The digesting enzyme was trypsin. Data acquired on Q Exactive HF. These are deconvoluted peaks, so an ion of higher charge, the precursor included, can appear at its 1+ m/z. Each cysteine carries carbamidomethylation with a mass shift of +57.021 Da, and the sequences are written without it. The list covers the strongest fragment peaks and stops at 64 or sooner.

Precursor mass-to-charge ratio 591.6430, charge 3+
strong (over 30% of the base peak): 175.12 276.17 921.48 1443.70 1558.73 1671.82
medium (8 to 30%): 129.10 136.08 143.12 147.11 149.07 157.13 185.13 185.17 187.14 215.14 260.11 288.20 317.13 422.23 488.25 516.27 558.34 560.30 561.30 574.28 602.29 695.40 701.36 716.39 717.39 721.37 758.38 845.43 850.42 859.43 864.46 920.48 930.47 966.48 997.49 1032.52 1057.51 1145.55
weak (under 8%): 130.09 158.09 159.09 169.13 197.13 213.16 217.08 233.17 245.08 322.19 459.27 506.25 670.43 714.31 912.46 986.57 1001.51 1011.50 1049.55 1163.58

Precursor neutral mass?
From (m/z − 1.00728) × 3 we get 1771.907 Da.

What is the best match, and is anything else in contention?
TLSQQTLAATGVNPDTR
Match confidence: 99%
Other possibilities: -

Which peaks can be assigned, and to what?
y1 175.12; y2 276.17; a2 187.14; y7 758.38; y5 602.29; y4 488.25; y8 859.43; b2 215.14; y9 930.47; y6 701.36; b2-H2O 197.13; y1-NH3 158.09; y9-H2O 912.46; y10 1001.51

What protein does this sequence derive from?
Small ribosomal subunit protein uS13 (rpsM1, A0ABY3Z4L3), residues 28 to 44.

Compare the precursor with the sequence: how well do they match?
A theoretical m/z of 591.6428 puts the error at +0.4 ppm.